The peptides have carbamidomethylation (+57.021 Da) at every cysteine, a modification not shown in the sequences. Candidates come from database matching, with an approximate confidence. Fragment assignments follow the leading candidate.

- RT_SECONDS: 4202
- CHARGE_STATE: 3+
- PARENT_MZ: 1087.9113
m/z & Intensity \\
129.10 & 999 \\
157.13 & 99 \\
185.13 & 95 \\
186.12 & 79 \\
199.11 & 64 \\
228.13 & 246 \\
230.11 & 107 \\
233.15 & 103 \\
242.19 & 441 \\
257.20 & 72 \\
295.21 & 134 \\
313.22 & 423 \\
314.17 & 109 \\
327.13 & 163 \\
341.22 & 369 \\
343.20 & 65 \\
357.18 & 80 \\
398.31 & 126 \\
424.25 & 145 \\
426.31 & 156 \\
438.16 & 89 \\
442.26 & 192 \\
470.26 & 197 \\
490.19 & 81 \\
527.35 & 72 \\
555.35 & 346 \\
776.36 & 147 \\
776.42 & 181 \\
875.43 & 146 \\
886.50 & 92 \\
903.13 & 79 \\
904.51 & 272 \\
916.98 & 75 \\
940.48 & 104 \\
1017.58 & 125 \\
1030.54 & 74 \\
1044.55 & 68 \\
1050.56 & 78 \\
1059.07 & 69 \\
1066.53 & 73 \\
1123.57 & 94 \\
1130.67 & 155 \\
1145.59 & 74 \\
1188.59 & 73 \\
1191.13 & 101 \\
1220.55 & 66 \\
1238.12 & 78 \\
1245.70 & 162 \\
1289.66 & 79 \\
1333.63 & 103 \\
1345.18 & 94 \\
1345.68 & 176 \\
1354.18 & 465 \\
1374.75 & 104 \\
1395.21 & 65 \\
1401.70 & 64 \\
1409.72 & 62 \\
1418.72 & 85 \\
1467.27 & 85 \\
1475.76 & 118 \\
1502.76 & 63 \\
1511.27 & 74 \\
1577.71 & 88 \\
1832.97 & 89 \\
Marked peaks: y2 233.15, y7 776.42, y8 904.51, y9 1017.58, y10 1130.67, y11 1245.70, y12 1374.75, y16 1832.97, y16(2+) 916.98, y19(2+) 1059.07, y21(2+) 1191.13, y24(2+) 1354.18, y25(2+) 1418.72, b2 242.19, b3 313.22, b4 426.31, b5 555.35, b9 1044.55, b10 1145.59, b19(2+) 1066.53, y3-H2O 343.20, y8-H2O 886.50, y19-NH3(2+) 1050.56, y24-H2O(2+) 1345.18, y24-NH3(2+) 1345.68, y25-H2O(2+) 1409.72, b3-H2O 295.21, a4 398.31, a5 527.35, internal AI-CO 157.13, internal AI 185.13, internal GK 186.12, internal TQ 230.11, internal KK 257.20, internal AIE 314.17, internal PND 327.13, internal KAIE 442.26, internal PNDY 490.19
Proposed peptides:
  LKAIEPNDYTGKVSEEIEDIIKKGETQTL, 99%
Mods: none
Calculated monoisotopic mass: 3260.7028 Da
Error: +2.9 ppm
Bonds covered: 15 of 28
Protein match: Gamma-glutamylcyclotransferase (GGCT, O75223)
Location: 160-188
Stretches of unproven order: L1-K2, P6-D8, G11-V13, S14-I17, K23-Q27, T28-L29

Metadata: This sample is of Homo sapiens origin. Sample conditions: clinical group: histologically normal; time: fetal; material: ovary; extract: basic reversed-phase peptide fractionation; method: basic reversed-phase fractionation, LTQ Orbitrap Elite; fraction: 22. Fragmentation used: HCD.